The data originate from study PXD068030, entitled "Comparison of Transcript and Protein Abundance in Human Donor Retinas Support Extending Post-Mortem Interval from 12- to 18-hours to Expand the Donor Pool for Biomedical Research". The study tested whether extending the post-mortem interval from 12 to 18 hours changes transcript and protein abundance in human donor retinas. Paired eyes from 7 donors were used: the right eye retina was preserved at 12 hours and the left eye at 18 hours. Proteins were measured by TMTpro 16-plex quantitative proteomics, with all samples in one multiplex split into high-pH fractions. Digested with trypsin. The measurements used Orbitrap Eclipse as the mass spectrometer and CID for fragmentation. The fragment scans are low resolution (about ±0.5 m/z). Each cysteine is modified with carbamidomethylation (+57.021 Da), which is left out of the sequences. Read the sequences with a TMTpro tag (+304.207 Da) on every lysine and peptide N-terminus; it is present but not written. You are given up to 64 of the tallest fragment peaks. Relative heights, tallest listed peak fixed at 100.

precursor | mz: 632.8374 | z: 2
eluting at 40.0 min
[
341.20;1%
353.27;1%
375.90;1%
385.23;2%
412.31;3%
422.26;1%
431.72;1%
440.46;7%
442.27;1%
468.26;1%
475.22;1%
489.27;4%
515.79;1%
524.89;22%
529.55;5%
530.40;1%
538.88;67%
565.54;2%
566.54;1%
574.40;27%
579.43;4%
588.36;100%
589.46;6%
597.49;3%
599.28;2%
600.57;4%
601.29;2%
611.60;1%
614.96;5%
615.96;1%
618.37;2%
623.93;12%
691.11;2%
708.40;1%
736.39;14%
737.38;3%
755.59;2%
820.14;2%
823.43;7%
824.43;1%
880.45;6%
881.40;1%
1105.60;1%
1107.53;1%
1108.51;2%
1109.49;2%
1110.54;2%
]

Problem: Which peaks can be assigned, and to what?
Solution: 385.23: y4+, 599.28: b2+, 736.39: b3+, 823.43: b4+, 412.31: b4++, 880.45: b5+, 489.27: b6++, 538.88: b7++, 588.36: b8++, 623.93: precursor-H2O++, 737.38: b3+ isotope, 824.43: b4+ isotope, 881.40: b5+ isotope

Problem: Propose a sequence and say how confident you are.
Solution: YMHSGPVVA - 99%

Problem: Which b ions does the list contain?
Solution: b2, b3, b4, b5, b6, b7 and b8.